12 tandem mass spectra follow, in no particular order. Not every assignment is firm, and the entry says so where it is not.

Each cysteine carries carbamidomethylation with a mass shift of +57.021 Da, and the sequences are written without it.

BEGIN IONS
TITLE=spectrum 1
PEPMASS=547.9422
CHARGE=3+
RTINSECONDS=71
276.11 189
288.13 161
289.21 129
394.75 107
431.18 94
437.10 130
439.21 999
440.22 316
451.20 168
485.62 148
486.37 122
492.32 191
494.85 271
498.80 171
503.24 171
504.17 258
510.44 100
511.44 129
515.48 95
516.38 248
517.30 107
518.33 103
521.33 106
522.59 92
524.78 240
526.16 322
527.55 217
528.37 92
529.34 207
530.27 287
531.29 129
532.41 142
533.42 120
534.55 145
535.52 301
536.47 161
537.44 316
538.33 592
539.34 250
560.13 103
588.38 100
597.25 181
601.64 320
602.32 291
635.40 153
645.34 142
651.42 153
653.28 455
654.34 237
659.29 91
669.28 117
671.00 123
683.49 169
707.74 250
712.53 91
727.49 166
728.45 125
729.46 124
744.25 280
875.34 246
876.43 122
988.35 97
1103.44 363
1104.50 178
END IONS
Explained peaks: 276.11 [y2], 439.21 [y3], 538.33 [y4], 653.28 [y5], 498.80 [y8^2], 431.18 [b4], 645.34 [b6], 875.34 [b8], 494.85 [b9^2], 1103.44 [b10], 601.64 [b11^2], 683.49 [b12^2], 440.22 [y3+i], 539.34 [y4+i], 876.43 [b8+i], 1104.50 [b10+i]
Peptide matches:
1) LGYPITDDLDVYTR via the M+1 peak	fairly high, 90%
Calculated monoisotopic mass: 1639.8094 Da
Bonds covered: 7 of 13
Measured neutral mass: 1640.805 Da (M+1 peak)

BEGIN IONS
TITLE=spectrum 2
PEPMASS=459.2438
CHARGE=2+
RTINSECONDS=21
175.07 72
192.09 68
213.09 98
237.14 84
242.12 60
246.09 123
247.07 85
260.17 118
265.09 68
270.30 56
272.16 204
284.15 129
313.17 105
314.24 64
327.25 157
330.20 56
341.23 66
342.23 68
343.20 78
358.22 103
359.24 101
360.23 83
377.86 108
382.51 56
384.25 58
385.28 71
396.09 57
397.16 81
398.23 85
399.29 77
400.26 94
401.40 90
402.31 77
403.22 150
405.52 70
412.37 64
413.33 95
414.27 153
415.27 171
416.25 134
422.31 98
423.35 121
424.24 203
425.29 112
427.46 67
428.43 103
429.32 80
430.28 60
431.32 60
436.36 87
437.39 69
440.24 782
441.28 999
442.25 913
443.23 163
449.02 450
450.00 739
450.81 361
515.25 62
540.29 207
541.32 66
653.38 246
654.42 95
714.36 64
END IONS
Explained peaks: 403.22 [y4], 540.29 [y5], 653.38 [y6], 327.25 [y6^2], 265.09 [b2], 515.25 [b4], 714.36 [b6], 237.14 [a2], 450.00 [precursor-H2O^2], 541.32 [y5+i], 654.42 [y6+i]
Peptide matches:
1) YTLHAQGK	low, 45%
Measured neutral mass: 916.473 Da

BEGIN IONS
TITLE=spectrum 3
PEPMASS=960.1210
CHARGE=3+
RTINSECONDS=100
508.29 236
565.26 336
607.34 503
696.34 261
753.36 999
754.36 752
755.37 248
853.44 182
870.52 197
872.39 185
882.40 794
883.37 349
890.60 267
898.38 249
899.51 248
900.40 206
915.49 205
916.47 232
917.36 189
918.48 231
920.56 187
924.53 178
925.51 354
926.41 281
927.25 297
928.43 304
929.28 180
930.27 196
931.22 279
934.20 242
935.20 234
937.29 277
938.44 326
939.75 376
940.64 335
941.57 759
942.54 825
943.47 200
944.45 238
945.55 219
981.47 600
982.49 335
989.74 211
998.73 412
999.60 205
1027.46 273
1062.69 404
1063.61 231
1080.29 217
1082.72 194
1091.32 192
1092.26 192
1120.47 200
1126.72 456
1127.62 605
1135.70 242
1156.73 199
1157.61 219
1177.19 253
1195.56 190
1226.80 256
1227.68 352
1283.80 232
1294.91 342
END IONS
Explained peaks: none
Peptide matches: none found
Measured neutral mass: 2877.341 Da

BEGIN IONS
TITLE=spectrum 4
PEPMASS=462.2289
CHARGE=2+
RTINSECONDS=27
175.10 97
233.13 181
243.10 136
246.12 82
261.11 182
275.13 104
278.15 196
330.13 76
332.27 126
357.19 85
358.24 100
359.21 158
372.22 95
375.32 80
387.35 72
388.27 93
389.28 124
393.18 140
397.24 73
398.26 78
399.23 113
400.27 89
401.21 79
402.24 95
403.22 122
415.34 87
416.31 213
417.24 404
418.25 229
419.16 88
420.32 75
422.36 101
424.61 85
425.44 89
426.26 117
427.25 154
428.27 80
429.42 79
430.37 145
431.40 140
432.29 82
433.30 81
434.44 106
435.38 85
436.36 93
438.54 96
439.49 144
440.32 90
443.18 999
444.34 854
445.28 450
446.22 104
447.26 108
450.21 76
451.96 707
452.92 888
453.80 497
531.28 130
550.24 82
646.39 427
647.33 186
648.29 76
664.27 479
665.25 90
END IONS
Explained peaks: 175.10 [y1], 246.12 [y2], 359.21 [y3], 531.28 [y5], 646.39 [y6], 278.15 [b2], 393.18 [b3], 261.11 [b2-NH3], 452.92 [precursor-H2O^2], 647.33 [y6+i]
Peptide matches:
1) YNDATLAR	low, 60%
Measured neutral mass: 922.443 Da

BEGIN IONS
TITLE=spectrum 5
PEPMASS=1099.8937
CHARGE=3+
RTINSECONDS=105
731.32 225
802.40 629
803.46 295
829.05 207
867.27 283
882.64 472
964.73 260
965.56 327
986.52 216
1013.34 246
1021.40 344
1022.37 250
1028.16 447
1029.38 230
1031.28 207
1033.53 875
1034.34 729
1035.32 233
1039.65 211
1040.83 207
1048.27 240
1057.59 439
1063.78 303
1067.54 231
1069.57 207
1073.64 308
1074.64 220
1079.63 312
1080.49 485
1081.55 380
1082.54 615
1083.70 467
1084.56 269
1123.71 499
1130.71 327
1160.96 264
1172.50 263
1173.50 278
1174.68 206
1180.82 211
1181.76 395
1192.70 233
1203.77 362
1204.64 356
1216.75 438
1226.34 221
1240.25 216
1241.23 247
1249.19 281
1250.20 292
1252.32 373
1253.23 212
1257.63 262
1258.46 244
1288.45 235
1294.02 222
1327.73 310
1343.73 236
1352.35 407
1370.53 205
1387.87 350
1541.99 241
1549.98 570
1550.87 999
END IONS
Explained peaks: none
Peptide matches: no peptide assigned
Measured neutral mass: 3296.659 Da

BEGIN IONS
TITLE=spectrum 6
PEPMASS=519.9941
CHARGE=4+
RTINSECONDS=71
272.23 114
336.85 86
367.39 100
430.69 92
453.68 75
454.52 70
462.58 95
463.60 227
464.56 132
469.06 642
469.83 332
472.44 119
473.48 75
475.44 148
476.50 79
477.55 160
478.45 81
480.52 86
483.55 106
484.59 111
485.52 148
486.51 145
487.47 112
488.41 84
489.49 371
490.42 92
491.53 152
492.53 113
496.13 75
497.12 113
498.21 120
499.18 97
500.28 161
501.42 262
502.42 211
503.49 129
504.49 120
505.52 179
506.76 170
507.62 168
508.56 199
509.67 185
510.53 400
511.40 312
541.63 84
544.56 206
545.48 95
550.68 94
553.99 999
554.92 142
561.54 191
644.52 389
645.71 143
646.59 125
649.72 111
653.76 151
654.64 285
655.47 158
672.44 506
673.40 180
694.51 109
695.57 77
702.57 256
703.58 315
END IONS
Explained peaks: none
Peptide matches: not identified
Measured neutral mass: 2075.947 Da

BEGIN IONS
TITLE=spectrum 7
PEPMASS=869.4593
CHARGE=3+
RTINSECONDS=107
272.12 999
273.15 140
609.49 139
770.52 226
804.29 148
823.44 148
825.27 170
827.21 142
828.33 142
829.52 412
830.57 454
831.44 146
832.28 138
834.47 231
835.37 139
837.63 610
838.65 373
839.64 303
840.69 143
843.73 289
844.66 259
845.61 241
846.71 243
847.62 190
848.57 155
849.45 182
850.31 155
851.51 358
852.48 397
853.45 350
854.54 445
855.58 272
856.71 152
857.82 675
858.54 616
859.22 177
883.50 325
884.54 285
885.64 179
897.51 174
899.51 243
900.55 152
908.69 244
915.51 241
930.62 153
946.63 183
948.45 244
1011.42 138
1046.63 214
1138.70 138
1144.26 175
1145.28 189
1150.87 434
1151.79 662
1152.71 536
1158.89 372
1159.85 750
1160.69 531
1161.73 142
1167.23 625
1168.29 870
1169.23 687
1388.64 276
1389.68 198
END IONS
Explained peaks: none
Peptide matches: no reliable match
Measured neutral mass: 2605.356 Da

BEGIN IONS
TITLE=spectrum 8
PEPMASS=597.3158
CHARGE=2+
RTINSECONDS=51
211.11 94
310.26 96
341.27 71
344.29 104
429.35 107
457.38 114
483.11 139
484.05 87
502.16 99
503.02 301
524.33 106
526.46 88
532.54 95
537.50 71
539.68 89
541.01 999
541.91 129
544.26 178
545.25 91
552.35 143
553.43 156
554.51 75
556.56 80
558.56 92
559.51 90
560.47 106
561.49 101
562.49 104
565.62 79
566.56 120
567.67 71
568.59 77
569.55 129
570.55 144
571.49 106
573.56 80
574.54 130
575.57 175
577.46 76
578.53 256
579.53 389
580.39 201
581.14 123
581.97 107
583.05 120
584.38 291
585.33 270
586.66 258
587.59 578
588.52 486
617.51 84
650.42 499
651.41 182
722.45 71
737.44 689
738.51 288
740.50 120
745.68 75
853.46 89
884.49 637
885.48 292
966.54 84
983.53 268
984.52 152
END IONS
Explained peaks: 553.43 [y4], 650.42 [y5], 737.44 [y6], 884.49 [y7], 983.53 [y8], 541.01 [y9^2], 211.11 [b2], 310.26 [b3], 457.38 [b4], 966.54 [y8-NH3], 526.46 [b5-H2O], 429.35 [a4], 554.51 [y4+i], 651.41 [y5+i], 738.51 [y6+i], 885.48 [y7+i], 984.52 [y8+i]
Peptide matches:
1) LPVFSPQYSR	fairly high, 90%
Calculated monoisotopic mass: 1192.6241 Da
Bonds covered: 6 of 9
Measured neutral mass: 1192.617 Da

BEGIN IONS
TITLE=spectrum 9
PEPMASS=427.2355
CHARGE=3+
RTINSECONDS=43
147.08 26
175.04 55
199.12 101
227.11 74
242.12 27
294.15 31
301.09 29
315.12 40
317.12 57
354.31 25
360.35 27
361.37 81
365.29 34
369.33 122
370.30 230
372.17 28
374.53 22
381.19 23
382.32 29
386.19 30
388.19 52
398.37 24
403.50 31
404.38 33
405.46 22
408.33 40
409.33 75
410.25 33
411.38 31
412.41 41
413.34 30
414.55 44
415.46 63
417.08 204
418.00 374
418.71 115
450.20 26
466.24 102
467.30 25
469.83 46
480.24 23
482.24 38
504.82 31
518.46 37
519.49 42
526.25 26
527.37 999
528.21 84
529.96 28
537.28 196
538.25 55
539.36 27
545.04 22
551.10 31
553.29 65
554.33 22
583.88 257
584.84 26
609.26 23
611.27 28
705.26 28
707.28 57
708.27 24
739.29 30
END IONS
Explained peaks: 147.08 [y1], 317.12 [y3], 527.37 [y9^2], 583.88 [y10^2], 227.11 [b2], 361.37 [b6^2], 199.12 [a2]
Peptide matches:
1) LLDLEHQNAVK	low, 50%
Measured neutral mass: 1278.685 Da

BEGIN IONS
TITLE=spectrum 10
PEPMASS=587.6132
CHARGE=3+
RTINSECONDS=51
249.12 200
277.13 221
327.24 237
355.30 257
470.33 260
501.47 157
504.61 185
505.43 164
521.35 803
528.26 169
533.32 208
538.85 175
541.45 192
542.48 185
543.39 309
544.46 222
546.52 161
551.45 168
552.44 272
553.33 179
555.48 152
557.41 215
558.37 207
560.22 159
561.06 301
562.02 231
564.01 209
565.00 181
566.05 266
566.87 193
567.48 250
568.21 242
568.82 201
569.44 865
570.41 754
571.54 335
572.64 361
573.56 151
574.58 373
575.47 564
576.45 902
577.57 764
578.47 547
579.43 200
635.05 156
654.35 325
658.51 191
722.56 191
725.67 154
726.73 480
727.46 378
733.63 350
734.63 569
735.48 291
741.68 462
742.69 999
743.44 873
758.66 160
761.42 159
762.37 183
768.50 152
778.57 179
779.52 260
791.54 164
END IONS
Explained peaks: none
Peptide matches: unidentified
Measured neutral mass: 1759.818 Da

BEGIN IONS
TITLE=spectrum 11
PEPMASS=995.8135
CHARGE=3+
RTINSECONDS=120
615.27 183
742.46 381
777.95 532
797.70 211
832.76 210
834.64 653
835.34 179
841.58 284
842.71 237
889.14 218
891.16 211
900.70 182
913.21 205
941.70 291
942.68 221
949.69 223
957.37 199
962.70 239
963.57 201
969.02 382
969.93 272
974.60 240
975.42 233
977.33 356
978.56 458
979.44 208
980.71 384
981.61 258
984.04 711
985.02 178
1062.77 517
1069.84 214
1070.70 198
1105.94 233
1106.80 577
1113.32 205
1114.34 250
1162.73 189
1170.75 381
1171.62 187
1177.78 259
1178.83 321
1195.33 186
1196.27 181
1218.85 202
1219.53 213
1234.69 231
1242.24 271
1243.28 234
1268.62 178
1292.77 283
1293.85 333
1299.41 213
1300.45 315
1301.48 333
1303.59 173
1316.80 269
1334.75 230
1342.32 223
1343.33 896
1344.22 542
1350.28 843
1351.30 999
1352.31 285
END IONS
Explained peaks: none
Peptide matches: no confident match
Measured neutral mass: 2984.419 Da

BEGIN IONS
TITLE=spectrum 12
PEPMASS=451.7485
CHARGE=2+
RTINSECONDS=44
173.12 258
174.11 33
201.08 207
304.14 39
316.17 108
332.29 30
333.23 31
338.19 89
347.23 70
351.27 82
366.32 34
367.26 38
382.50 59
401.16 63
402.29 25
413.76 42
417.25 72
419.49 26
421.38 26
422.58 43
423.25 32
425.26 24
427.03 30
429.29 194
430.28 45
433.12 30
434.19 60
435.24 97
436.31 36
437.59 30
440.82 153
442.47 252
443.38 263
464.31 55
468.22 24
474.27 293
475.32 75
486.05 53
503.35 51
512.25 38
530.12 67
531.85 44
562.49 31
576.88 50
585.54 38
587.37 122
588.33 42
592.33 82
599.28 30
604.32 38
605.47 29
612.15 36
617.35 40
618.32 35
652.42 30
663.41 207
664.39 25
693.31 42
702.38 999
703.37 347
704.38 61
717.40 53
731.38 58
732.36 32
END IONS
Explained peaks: 304.14 [y2], 417.25 [y3], 474.27 [y4], 587.37 [y5], 702.38 [y6], 201.08 [b2], 316.17 [b3], 429.29 [b4], 599.28 [b6], 468.22 [b5-H2O], 173.12 [a2], 430.28 [b4+i], 475.32 [y4+i], 588.33 [y5+i], 703.37 [y6+i]
Peptide matches:
1) SIDLGLER	medium, 80%
Measured neutral mass: 901.482 Da

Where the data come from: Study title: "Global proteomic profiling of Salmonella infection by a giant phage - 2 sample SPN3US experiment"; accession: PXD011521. The digestion used trypsin. Spectra were acquired on LTQ Orbitrap Velos. Fragment tolerance: 0.5 m/z.